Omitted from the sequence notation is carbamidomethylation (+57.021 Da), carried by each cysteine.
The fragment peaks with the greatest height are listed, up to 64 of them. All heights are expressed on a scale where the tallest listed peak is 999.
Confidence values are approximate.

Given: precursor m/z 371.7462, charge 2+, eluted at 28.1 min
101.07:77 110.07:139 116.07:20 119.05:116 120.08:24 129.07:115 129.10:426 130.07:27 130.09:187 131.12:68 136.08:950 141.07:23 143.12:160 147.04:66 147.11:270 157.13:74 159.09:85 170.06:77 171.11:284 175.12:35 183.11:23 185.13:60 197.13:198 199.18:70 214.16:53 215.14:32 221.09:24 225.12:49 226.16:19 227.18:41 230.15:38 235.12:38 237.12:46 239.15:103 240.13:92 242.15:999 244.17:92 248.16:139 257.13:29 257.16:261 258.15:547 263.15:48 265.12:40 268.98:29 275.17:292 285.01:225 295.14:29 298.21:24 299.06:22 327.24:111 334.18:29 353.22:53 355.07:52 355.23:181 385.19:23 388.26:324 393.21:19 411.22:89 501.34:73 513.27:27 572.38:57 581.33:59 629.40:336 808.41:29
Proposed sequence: IGAIIQK [confident, 99%]
PTMs: none
Formula: C34H63N9O9
Precursor mass error: +4.0 ppm
Bonds covered: 6 of 6
Source protein: Small ribosomal subunit protein uS3 (rpsC, A0AA87NNQ9)
Neutral mass: 741.478 Da
Residues the ladder does not order: none
Fragment matches: 101.07 (immonium Q), 129.07 (int GA), 129.10 (y1-H2O), 130.09 (y1-NH3), 143.12 (a2), 147.11 (y1), 157.13 (int AI-CO), 171.11 (b2), 185.13 (int AI), 199.18 (int II-CO), 214.16 (a3), 227.18 (int II), 242.15 (b3), 257.16 (y2-H2O), 258.15 (y2-NH3), 275.17 (y2), 298.21 (int AII), 327.24 (a4), 355.23 (b4), 388.26 (y3), 501.34 (y4), 572.38 (y5), 629.40 (y6)

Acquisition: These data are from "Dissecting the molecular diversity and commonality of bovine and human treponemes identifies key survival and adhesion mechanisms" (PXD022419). Recorded for this sample: organism: Treponema sp. T19; material: cell pellet. The digesting enzyme was trypsin. Source instrument: Q Exactive.